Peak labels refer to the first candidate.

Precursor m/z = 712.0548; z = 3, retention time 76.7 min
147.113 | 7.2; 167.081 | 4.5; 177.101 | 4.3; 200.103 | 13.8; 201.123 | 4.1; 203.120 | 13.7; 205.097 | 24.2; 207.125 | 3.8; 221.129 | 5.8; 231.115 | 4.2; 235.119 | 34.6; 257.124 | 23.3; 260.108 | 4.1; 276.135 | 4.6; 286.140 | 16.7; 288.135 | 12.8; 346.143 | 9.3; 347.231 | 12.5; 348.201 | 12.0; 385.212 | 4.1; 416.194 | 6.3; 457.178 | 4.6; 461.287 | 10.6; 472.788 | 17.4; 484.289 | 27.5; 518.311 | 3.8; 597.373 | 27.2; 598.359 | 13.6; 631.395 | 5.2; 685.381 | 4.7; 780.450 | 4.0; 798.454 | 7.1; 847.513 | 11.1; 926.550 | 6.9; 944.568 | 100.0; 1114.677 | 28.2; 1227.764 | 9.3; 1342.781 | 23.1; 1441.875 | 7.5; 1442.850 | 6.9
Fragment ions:
ion	m/z
y1	147.113
y3	347.231
y4	484.289
y5	597.373
y7	847.513
y8	944.568
y8(2+)	472.788
y10	1114.677
y11	1227.764
y12	1342.781
y8-18	926.550
b3-18	288.135
b5-18	416.194
int FG-28	177.101
int AQ	200.103
int SL	201.123
int MV-28	203.120
int FG	205.097
int PH-28	207.125
int MV	231.115
int PH	235.119
int GAQ	257.124
int QM	260.108
int FGA	276.135
int DLG	286.140
int MVD	346.143
int LPH	348.201
int VDLG	385.212
int LPHI	461.287
int PHIIHS	685.381
Top hit: GTFGAQMVDLGLPHIIHSLK
Posterior probability: 99%
Close rivals: nothing close
Mods: none | Formula: C97H156N26O26S | Calculated mass: 2133.1405 Da | Precursor error: +1.0 ppm | Share of listed intensity explained: 88% | Bonds covered: 9 of 19 | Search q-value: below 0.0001 | Neutral mass: 2133.143 Da | Order not shown by the fragments: G1-V8, G11-L12, H14-I15, S18-L19

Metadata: Sample from Arabidopsis thaliana. The study sought candidate interactors of post-Golgi Rab GTPases in Arabidopsis roots. GFP-tagged RAB-A5c, RAB-A2a and RAB-G3f were pulled down with anti-GFP beads from crosslinked microsomes, with untagged wild-type Col-0 plants as control, about three replicates per line. Interactor lists were ranked by comparing the proteomes. Enzymatic digestion was performed using trypsin. Instrument = Q Exactive.